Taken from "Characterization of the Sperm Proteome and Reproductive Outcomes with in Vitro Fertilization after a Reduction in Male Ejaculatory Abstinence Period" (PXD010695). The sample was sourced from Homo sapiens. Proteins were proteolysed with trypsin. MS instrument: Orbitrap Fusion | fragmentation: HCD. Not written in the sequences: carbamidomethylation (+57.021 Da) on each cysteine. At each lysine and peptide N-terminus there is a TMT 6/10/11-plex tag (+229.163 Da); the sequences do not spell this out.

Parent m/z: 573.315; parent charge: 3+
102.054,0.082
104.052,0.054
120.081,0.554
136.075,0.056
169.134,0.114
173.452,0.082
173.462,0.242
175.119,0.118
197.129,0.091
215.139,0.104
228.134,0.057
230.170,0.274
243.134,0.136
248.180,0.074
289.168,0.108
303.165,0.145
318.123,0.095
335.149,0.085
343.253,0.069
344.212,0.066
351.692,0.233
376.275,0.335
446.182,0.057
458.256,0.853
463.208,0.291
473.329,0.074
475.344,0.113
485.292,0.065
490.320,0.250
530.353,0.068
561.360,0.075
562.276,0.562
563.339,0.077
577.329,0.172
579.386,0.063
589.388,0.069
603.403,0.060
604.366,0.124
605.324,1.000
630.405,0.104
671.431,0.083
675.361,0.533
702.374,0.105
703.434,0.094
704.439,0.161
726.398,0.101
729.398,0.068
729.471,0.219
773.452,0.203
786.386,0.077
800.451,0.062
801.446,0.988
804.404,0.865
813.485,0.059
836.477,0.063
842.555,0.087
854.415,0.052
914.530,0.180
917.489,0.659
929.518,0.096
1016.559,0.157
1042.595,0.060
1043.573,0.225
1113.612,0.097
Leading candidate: NNFPVIEIVQCR
Confidence in the match: high
Molecular formula: C73[13C]4H125N20[15N]O21S; Share of listed intensity explained: 70%; Bonds covered: 11 of 11; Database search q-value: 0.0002; Organism: Homo sapiens; Stretches of unproven order: none
Peak identities: 102.054: Imm-E, 120.081: Imm-F, 169.134: int PV-CO, 175.119: y1, 197.129: int PV, 215.139: int IE-CO, 228.134: int VQ, 230.170: intact tag, 243.134: int IE, 318.123: y2-NH3, 335.149: y2, 344.212: b1, 446.182: y3-NH3, 458.256: b2, 463.208: y3, 562.276: y4, 577.329: a3, 605.324: b3, 675.361: y5, 702.374: b4, 773.452: a5, 786.386: y6-H2O, 801.446: b5, 804.404: y6, 914.530: b6, 917.489: y7, 1016.559: y8, 1043.573: b7, 1113.612: y9